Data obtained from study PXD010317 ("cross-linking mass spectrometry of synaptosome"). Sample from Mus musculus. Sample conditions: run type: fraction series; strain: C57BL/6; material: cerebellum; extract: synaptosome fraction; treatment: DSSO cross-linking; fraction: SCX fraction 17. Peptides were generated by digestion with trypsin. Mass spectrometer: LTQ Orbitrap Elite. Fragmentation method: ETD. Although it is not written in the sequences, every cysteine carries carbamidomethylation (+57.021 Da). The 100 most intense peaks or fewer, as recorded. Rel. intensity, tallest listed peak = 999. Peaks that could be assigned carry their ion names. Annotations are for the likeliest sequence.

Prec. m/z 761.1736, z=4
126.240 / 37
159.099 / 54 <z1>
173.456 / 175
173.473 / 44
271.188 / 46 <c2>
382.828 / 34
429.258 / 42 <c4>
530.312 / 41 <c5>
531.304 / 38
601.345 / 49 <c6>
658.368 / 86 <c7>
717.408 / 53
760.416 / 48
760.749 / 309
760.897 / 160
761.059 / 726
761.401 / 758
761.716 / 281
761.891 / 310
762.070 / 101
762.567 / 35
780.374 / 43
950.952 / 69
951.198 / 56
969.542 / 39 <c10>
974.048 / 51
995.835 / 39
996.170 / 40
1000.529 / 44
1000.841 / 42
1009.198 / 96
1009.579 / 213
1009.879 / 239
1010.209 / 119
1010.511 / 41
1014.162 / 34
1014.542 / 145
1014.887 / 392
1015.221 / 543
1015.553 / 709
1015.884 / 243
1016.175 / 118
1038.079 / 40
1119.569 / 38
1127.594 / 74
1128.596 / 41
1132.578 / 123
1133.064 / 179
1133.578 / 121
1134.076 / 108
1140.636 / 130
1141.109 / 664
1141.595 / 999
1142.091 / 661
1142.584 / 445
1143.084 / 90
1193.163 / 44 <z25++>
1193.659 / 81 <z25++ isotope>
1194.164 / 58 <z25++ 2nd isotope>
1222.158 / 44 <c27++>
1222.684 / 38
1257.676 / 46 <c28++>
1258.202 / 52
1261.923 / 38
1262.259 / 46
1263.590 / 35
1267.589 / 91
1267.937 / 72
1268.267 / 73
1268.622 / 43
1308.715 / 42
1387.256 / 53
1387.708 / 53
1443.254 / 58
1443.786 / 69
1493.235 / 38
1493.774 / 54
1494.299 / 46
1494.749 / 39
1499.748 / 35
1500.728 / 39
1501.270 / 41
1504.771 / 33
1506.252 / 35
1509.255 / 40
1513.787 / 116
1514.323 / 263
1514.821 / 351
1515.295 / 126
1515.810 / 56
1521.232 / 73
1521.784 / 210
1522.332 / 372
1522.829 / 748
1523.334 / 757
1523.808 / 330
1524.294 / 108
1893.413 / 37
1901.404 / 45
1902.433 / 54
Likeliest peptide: RPASTAGLPTAGLPTAMGLPSGAPPGVATIRR [fairly confident, 90%]
Chemical formula: C132H225N41O39S | Monoisotopic mass: 3040.6604 Da | Precursor mass error: +1.6 ppm | Explained intensity: 4% | Backbone bonds with an ion: 9 of 31 | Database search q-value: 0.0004 | Precursor neutral mass: 3040.665 Da